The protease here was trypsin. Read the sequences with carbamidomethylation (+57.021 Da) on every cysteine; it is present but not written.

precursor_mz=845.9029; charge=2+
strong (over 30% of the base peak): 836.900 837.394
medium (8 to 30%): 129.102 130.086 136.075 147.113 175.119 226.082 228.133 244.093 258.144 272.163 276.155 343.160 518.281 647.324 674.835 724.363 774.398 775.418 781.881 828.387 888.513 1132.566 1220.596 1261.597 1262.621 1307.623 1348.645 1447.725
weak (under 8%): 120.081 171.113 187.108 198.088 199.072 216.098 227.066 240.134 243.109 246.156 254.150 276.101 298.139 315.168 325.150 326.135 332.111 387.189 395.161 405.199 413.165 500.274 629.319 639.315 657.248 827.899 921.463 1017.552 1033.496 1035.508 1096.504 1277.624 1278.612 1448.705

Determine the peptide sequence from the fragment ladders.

With a charge of 2+, the precursor at m/z 845.9029 amounts to 1689.791 Da as a neutral molecule.

The y-ion series, read from the C-terminus, with a start of 19.018 (water plus a proton):
y1 147.113: +128.095 = K
y2 276.155: +129.042 = E
y3 405.199: +129.044 = E
y4 518.281: +113.082 = L/I
y5 647.324: +129.043 = E
y6 775.418: +128.094 = K
y7 888.513: +113.095 = L/I
y8 1017.552: +129.039 = E
y9 1132.566: +115.014 = D
y10 1261.597: +129.031 = E
y11 1348.645: +87.048 = S
y12 1447.725: +99.080 = V
How far from the last y ion to MH+? 243.07 = a gap (could be D + Q, or E + N, in either order)

b-ion ladder, read starting at the N-terminus, from a single proton (1.007):
b2 244.093: +243.086 = a gap (could be D + Q, or E + N, or G + W, in either order)
b3 343.160: +99.067 = V

The steps fix <gap 243.086>VSEDELKELEEK, where a mass stands for residues that they leave open. Each L may be isoleucine.

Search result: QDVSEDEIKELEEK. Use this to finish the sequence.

QD accounts for the 243.086 gap (calc. 243.086).
The whole peptide comes to 1689.794 Da, against 1689.791 measured.

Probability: 0.99
Assigned peaks: 129.102: y(1)-H2O, 130.086: y(1)-NH3, 147.113: y(1), 187.108: internal VS, 216.098: a(2), 226.082: b(2)-H2O, 227.066: b(2)-NH3, 244.093: b(2), 258.144: y(2)-H2O, 276.155: y(2), 315.168: a(3), 325.150: b(3)-H2O, 326.135: b(3)-NH3, 332.111: internal SED, 343.160: b(3), 387.189: y(3)-H2O, 405.199: y(3), 413.165: b(4)-NH3, 500.274: y(4)-H2O, 518.281: y(4), 629.319: y(5)-H2O, 647.324: y(5), 657.248: b(6)-NH3, 674.835: y(11)^2, 724.363: y(12)^2, 775.418: y(6), 781.881: y(13)^2, 836.900: prec-H2O^2, 837.394: prec-NH3^2, 888.513: y(7), 1017.552: y(8), 1132.566: y(9), 1261.597: y(10), 1348.645: y(11), 1447.725: y(12)